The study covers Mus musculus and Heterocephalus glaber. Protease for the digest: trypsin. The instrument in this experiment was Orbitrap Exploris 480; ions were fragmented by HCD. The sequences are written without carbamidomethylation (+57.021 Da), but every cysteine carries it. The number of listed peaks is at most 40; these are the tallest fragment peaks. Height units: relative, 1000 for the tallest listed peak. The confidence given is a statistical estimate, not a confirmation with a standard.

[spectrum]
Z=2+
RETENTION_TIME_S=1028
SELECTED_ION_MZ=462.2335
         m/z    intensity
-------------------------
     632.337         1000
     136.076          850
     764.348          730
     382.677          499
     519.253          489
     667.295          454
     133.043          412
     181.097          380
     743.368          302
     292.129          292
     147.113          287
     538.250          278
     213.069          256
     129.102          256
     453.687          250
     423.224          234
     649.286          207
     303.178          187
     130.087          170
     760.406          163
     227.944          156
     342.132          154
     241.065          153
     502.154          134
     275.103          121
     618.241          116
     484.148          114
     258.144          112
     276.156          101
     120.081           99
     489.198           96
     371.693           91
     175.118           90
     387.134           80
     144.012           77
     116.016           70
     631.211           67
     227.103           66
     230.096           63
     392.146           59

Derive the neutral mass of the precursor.
922.452 Da, calculated as (m/z − 1.00728) × 2.

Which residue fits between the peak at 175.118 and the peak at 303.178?
It works out to 128.060, which fits glutamine (Q) (residue mass 128.059).

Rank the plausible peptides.
YQISEQR
Chance of being right: 99%
Alternatives: none

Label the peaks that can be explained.
- 632.337: y5
- 136.076: imm(Y)
- 519.253: y4
- 743.368: y6-NH3
- 292.129: b2
- 303.178: y2
- 275.103: b2-NH3
- 371.693: y6-H2O++
- 175.118: y1
Probably co-isolated: CPEDFEK (2+, m/z 462.69): y1 147.113, y2 276.156, b3 387.134, y3 423.224, y4 538.250, y5 667.295, y6 764.348